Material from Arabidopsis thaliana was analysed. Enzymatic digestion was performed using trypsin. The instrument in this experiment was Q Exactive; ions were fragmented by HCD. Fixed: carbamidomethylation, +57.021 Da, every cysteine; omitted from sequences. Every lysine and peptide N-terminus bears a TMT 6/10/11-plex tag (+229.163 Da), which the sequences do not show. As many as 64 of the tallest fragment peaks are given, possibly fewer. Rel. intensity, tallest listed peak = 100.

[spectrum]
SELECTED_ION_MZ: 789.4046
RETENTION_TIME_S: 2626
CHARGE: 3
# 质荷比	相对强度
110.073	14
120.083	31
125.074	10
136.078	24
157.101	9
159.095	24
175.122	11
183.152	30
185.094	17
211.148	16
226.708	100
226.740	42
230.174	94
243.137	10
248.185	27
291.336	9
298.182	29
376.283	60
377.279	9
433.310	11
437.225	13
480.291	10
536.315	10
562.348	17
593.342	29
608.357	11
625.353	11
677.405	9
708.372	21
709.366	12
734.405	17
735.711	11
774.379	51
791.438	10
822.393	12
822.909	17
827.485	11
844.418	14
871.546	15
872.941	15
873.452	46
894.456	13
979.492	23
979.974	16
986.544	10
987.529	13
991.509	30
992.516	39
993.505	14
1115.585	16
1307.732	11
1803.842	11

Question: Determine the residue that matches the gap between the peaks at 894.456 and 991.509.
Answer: The gap amounts to 97.053; the matching residue is proline (P) at residue mass 97.053.

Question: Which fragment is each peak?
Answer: 159.095 = W immonium | 230.174 = cleaved tag | 376.283 = y1 | 536.315 = y2 | 593.342 = y3 | 708.372 = y4 | 709.366 = y4+i | 774.379 = b5 | 873.452 = b6 | 894.456 = y5 | 986.544 = b7 | 991.509 = y6 | 1115.585 = b8

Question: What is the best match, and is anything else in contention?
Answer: ACPTDVLEM[+15.9949]IPWDGCK (prob. 0.99)

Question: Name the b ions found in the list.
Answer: b5, b6, b7 and b8.

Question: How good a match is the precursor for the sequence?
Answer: With a calculated m/z of 789.3913, the error comes to +16.8 ppm.

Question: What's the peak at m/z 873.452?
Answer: m/z 873.452 is assigned as b6, that is, the first 6 residues (ACPTDV), charge 1+.